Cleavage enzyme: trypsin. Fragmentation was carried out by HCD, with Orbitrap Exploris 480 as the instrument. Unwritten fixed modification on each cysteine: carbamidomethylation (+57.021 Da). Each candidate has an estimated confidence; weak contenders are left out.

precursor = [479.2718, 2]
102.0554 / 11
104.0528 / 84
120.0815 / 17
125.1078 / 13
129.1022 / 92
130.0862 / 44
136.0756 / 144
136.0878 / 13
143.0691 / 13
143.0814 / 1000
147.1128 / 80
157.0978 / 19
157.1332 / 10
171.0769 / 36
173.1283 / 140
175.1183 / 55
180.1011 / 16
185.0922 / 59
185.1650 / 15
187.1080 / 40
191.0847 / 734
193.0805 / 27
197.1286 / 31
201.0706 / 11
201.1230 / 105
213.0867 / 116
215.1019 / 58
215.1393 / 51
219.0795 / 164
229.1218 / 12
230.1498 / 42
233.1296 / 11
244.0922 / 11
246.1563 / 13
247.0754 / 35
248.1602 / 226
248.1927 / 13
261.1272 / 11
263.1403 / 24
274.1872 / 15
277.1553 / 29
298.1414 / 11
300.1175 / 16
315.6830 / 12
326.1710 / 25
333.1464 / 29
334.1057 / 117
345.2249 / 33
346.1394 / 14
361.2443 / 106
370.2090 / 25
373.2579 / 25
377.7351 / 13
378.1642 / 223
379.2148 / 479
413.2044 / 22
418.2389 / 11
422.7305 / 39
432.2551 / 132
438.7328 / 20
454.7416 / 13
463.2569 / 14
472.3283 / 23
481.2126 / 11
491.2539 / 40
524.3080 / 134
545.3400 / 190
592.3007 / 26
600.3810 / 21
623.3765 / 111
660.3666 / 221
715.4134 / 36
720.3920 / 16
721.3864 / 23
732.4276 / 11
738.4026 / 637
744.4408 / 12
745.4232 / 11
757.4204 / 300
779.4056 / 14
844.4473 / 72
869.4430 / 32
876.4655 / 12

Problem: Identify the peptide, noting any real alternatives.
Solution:
#1 ISPDLSVAR (secure)

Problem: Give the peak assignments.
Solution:
173.1283 → a2+
175.1183 → y1+
201.1230 → b2+
246.1563 → y2+
300.1175 → internal SPD
326.1710 → internal PDL
345.2249 → y3+
370.2090 → y7-H2O++
379.2148 → y7++
413.2044 → b4+
422.7305 → y8++
432.2551 → y4+
545.3400 → y5+
660.3666 → y6+
757.4204 → y7+
844.4473 → y8+
Likely also present: SMDVYITK/2 at m/z 478.74, with y1+ 147.1128, b2+ 219.0795, y2+ 248.1602, b3+ 334.1057, y3+ 361.2443, y4+ 524.3080, y5+ 623.3765, y6+ 738.4026, y7+ 869.4430